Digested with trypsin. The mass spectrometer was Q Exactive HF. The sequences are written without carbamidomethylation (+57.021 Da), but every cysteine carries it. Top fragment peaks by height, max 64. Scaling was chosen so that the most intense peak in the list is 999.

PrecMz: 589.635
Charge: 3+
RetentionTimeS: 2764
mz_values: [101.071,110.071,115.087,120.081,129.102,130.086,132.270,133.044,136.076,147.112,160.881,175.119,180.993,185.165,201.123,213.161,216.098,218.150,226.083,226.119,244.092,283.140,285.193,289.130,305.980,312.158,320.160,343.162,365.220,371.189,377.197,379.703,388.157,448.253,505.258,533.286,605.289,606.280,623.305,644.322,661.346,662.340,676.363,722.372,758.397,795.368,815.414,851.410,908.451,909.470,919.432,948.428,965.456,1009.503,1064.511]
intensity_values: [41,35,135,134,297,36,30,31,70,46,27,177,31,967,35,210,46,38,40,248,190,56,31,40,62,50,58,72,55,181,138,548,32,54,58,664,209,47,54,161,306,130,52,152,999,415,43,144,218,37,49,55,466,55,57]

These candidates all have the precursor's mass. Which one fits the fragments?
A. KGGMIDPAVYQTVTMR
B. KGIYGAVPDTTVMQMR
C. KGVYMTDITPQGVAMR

C, peptide KGVYMTDITPQGVAMR.

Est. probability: 99%
Annotated peaks: 101.071 is imm. Q, 136.076 is imm. Y, 175.119 is y1, 226.119 is int(PQ), 283.140 is int(PQG), 285.193 is b3, 289.130 is y2-17, 320.160 is int(GVY), 371.189 is y7-17^2, 377.197 is y3, 379.703 is y7^2, 448.253 is b4, 505.258 is b9^2, 533.286 is y5, 644.322 is y6-17, 661.346 is y6, 662.340 is b6-18, 722.372 is b14-18^2, 758.397 is y7, 795.368 is b7, 908.451 is b8, 1009.503 is b9